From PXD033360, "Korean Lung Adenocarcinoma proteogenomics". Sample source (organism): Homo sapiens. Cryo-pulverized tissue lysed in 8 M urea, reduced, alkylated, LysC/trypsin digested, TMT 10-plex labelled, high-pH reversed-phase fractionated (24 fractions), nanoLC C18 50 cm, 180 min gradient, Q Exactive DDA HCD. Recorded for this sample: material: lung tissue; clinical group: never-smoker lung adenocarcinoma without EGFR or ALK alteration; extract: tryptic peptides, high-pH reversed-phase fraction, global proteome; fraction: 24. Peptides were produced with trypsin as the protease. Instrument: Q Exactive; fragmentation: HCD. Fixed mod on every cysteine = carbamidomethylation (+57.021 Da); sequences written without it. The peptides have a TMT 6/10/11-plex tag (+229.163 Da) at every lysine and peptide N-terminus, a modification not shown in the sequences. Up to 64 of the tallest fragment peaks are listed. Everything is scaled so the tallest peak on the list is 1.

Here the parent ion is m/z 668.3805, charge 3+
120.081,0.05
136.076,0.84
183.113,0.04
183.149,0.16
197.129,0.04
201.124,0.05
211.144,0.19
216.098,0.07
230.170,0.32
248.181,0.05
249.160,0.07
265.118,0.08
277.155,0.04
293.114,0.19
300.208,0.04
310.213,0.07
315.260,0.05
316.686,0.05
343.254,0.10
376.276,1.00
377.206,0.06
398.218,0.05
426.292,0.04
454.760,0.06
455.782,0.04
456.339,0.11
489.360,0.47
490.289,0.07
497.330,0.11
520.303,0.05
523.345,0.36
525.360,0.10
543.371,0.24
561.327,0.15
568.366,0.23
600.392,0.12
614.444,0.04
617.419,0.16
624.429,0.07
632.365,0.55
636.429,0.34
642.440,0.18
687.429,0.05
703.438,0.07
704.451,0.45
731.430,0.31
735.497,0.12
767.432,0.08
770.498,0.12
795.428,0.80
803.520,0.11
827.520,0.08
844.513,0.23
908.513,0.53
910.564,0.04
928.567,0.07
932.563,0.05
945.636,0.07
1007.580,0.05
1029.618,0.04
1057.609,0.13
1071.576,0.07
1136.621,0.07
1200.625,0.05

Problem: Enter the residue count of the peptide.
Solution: 13 amino acid residues.

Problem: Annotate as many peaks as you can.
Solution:
376.28 → y1
489.36 → y2
617.42 → y3
704.45 → y4
803.52 → y5
932.56 → y6
377.21 → b1
490.29 → b2
561.33 → b3
632.37 → b4
795.43 → b5
908.51 → b6
1071.58 → b7
1200.63 → b8
600.39 → y3-NH3
687.43 → y4-NH3
426.29 → b2-CH4SO
497.33 → b3-CH4SO
568.37 → b4-CH4SO
731.43 → b5-CH4SO
844.51 → b6-CH4SO
1007.58 → b7-CH4SO
1136.62 → b8-CH4SO
767.43 → a5
216.10 → internal-SQ
249.16 → internal-YL-CO
265.12 → internal-YE-CO
277.16 → internal-YL
293.11 → internal-YE
136.08 → immonium Y
230.17 → tag ion

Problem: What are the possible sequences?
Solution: M(ox)LAAYLYEVSQLK (confident)